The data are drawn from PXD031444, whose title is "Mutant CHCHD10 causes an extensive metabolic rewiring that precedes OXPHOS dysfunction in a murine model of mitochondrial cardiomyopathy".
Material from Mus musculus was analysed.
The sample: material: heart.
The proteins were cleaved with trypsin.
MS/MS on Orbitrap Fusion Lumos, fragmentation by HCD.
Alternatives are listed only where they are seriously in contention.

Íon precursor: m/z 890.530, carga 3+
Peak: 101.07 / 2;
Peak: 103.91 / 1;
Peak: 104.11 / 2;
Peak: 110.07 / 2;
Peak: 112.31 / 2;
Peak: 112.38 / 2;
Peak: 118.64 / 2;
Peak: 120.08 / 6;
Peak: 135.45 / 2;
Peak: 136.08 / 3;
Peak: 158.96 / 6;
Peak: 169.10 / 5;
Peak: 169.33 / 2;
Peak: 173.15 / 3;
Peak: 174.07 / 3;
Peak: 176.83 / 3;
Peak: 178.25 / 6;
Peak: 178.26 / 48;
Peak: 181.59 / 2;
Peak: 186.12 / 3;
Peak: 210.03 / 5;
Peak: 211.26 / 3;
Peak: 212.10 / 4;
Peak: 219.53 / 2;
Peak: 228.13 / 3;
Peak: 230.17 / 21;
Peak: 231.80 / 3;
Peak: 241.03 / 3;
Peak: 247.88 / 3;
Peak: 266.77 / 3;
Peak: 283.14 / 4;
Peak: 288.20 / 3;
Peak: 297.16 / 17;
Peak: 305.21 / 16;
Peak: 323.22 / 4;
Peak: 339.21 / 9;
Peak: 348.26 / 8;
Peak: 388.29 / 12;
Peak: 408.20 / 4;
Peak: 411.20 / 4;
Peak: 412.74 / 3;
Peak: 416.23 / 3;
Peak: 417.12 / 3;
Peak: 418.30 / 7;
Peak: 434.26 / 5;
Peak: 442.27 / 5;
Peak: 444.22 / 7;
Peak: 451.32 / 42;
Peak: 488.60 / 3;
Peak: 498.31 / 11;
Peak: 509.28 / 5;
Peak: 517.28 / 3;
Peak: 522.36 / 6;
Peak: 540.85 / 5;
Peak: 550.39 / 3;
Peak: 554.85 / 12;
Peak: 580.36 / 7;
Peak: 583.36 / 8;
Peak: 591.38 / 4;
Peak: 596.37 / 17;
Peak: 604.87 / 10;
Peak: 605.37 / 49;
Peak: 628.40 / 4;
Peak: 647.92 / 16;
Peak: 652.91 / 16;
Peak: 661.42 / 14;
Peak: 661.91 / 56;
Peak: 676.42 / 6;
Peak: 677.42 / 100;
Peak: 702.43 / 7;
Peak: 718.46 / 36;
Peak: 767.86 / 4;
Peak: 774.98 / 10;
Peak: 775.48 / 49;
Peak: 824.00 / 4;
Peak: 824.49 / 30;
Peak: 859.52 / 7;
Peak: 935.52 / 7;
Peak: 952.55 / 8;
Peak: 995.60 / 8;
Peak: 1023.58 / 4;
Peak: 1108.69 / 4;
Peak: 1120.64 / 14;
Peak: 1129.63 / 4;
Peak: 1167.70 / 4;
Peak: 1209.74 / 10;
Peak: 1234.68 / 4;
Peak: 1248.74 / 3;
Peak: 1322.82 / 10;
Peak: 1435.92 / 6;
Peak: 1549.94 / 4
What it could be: {"[TMTpro]-EK[TMTpro]EITIINPAQFPEK[TMTpro]": "99%"}
Explained intensity: 66%
Backbone bonds with an ion: 13 of 14
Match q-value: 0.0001
Protein match: Translation factor Guf1, mitochondrial (Guf1, Q8C3X4)
Residues: 431-445
Species: Mus musculus
Measured neutral mass: 2668.568 Da
Order not fixed by the main ion series: K2-E3
Explained peaks:
- 451.32: y1
- 580.36: y2
- 677.42: y3
- 339.21: y3^2
- 824.49: y4
- 412.74: y4^2
- 952.55: y5
- 1023.58: y6
- 1120.64: y7
- 1234.68: y8
- 434.26: b1
- 995.60: b3
- 498.31: b3^2
- 1108.69: b4
- 554.85: b4^2
- 1209.74: b5
- 605.37: b5^2
- 1322.82: b6
- 661.91: b6^2
- 1435.92: b7
- 718.46: b7^2
- 1549.94: b8
- 775.48: b8^2
- 824.00: b9^2
- 859.52: b10^2
- 935.52: y5-NH3
- 596.37: b5-H2O^2
- 652.91: b6-H2O^2
- 169.10: PA internal
- 212.10: NP internal
- 228.13: IN internal
- 283.14: NPA internal
- 297.16: PAQ internal
- 411.20: NPAQ internal
- 444.22: PAQF internal
- 101.07: Imm-Q
- 120.08: Imm-F
- 305.21: cleaved tag